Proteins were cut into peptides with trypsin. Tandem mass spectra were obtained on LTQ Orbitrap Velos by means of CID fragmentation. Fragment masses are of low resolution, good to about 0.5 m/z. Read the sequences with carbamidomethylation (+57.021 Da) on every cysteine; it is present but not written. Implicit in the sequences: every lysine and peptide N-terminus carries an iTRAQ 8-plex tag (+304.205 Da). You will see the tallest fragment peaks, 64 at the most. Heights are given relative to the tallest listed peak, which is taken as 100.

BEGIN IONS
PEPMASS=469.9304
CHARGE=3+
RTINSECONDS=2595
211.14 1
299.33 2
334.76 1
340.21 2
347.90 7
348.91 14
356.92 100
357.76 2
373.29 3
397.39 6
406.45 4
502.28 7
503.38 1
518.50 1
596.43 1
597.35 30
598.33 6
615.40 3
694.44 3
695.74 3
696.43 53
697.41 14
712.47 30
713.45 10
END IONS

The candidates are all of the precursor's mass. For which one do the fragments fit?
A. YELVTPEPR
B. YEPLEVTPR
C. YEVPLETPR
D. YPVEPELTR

C
Matched b and y ion counts: 2 for A, 5 for B, 8 for C and 2 for D.

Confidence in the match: near certain
Ion assignments:
m/z 373.29: y3
m/z 502.28: y4
m/z 615.40: y5
m/z 712.47: y6
m/z 356.92: y6(2+)
m/z 406.45: y7(2+)
m/z 597.35: b2
m/z 696.43: b3
m/z 348.91: b3(2+)
m/z 694.44: y6-18
m/z 347.90: y6-18(2+)
m/z 503.38: y4 isotope
m/z 697.41: b3 isotope
m/z 713.45: y6 isotope